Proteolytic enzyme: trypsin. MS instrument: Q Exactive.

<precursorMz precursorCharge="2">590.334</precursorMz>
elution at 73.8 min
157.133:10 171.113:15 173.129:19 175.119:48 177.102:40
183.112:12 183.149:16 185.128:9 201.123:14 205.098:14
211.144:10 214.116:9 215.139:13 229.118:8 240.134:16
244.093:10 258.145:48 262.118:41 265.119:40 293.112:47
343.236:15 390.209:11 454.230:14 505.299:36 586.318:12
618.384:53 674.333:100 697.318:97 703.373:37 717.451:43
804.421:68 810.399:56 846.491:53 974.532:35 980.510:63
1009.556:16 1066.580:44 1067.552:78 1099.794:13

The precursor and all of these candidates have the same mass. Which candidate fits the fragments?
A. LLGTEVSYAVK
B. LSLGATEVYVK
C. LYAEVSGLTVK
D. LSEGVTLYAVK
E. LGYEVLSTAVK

Choice E, LGYEVLSTAVK.

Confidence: 99%
Fragment annotation:
  171.113 b2
  505.299 y5
  618.384 y6
  717.451 y7
  846.491 y8
  1009.556 y9
  1066.580 y10